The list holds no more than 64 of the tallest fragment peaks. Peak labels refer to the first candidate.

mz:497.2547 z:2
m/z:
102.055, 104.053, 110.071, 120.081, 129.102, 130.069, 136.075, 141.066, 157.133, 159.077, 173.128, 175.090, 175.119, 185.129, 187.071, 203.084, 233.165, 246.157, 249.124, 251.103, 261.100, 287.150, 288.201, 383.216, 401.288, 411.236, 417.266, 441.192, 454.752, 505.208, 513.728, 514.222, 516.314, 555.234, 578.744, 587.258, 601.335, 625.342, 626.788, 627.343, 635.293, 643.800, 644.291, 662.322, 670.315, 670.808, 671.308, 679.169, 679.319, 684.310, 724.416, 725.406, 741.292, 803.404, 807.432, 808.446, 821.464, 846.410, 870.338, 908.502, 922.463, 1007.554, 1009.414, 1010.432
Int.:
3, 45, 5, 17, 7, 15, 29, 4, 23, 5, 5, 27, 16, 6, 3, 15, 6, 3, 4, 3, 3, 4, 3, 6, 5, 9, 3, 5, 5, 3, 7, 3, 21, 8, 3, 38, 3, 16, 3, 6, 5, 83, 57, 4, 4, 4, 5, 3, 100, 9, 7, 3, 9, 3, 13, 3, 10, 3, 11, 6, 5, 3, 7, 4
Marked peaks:
ion	m/z
y1	175.119
y2	288.201
y3	401.288
y4	516.314
y6	807.432
y7	922.463
b2	187.071
y5-NH3	627.343
a2	159.077
imm Y	136.075
Sequences that fit:
1. ADYQDLIR (0.90)
Mods: none | Chemical formula: C43H68N12O15 | Theoretical neutral mass: 992.4927 Da | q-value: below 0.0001 | Protein: Lysine--tRNA ligase (lysS, B2UQ97) | Precursor neutral mass: 992.495 Da | Order not fixed by the main ion series: Y3-Q4

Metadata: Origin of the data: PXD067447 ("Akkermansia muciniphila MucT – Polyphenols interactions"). Sample organism: Akkermansia muciniphila ATCC BAA-835. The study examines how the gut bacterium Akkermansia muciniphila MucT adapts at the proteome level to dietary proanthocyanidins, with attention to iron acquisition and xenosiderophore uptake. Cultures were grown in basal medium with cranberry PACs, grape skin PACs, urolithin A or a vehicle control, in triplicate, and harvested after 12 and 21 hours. Sample conditions: strain: MucT (ATCC BAA-835); material: cells; medium: basal medium; treatment: vehicle control; time: 21 h. The protease here was trypsin. The spectra come from Orbitrap Exploris 480, and fragmentation was by HCD.